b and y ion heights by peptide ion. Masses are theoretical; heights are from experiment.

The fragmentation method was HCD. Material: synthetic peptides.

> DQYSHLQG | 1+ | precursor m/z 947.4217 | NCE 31
244.093: 27 [b2]
317.182: 12 [y3]
407.156: 13 [b3]
454.241: 50 [y4]
494.188: 14 [b4]
541.273: 31 [y5]
631.247: 100 [b5]
704.336: 14 [y6]
744.331: 89 [b6]
832.395: 7 [y7]
872.390: 35 [b7]

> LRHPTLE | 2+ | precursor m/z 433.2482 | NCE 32
148.060: 36 [y1]
252.656: 3 [b4 2+]
261.145: 36 [y2]
270.192: 41 [b2]
303.180: 56 [b5 2+]
359.722: 9 [b6 2+]
362.192: 3 [y3]
407.251: 100 [b3]
459.245: 15 [y4]
504.304: 3 [b4]
605.352: 35 [b5]
718.436: 9 [b6]
752.405: 5 [y6]

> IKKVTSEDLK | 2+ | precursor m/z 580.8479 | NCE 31
147.113: 31 [y1]
242.186: 38 [b2]
260.197: 55 [y2]
370.281: 7 [b3]
375.224: 6 [y3]
451.253: 6 [b8 2+]
460.258: 30 [y8 2+]
469.350: 12 [b4]
504.266: 3 [y4]
524.306: 52 [y9 2+]
570.397: 3 [b5]
591.298: 9 [y5]
692.346: 42 [y6]
791.415: 59 [y7]
901.499: 30 [b8]
919.509: 100 [y8]
1014.583: 6 [b9]
1047.604: 4 [y9]

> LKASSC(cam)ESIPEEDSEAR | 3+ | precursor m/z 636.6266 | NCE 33
175.119: 4 [y1]
242.186: 4 [b2]
246.156: 13 [y2]
313.223: 1 [b3]
375.199: 2 [y3]
388.684: 1 [b7 2+]
400.255: 2 [b4]
432.200: 4 [b8 2+]
462.231: 14 [y4]
466.701: 87 [y8 2+]
487.287: 1 [b5]
523.243: 1 [y9 2+]
577.258: 13 [y5]
647.318: 2 [b6]
706.300: 31 [y6]
776.361: 6 [b7]
835.343: 27 [y7]
863.393: 26 [b8]
932.396: 100 [y8]
976.477: 19 [b9]
1045.480: 1 [y9]

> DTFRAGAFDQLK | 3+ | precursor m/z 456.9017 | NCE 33
147.113: 48 [y1]
217.082: 20 [b2]
260.197: 37 [y2]
325.679: 8 [y5 2+]
388.255: 15 [y3]
503.282: 86 [y4]
576.812: 100 [y10 2+]
627.336: 13 [y11 2+]
648.310: 23 [b6]
650.351: 54 [y5]
719.347: 25 [b7]
721.388: 7 [y6]
778.409: 9 [y7]
849.446: 11 [y8]
866.416: 7 [b8]